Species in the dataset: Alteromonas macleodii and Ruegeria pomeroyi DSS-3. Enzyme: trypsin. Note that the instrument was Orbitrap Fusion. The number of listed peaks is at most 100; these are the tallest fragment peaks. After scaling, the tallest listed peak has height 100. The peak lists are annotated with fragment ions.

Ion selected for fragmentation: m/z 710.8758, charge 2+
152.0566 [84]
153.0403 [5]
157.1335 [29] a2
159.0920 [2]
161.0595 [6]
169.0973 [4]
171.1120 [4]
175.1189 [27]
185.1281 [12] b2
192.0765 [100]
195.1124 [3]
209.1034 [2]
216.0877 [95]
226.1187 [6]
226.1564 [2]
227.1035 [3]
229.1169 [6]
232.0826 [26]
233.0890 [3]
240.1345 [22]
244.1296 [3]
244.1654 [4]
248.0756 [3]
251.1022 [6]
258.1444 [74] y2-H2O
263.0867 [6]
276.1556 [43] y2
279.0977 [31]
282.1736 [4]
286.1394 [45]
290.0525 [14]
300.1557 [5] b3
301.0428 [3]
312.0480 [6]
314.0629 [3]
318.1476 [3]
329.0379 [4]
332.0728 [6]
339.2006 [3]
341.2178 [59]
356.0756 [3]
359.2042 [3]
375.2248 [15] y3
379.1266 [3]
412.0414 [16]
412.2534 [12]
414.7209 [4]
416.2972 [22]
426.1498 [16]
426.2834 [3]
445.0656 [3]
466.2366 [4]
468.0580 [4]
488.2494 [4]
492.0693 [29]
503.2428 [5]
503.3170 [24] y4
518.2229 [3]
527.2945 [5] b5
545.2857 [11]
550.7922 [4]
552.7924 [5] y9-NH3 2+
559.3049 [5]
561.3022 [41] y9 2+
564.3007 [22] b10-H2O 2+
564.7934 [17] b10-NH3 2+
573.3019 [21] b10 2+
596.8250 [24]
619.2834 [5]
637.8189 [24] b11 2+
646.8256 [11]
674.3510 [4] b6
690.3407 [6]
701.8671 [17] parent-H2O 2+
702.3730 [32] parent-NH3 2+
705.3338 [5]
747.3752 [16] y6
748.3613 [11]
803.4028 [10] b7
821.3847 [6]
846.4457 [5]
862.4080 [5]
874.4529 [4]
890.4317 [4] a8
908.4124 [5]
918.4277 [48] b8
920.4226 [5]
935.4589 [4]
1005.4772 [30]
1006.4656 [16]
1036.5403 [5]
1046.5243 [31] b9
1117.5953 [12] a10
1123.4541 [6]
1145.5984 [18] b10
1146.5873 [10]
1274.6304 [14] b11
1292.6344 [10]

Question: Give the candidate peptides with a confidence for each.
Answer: {"ALDARFEDKVEK": "high"}

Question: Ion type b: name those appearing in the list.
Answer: b2, b3, b5, b6, b7, b8, b9, b10 and b11.

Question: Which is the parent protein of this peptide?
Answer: DNA-directed RNA polymerase subunit beta (rpoB, Q5LMQ5, Ruegeria pomeroyi), residues 1056 to 1067.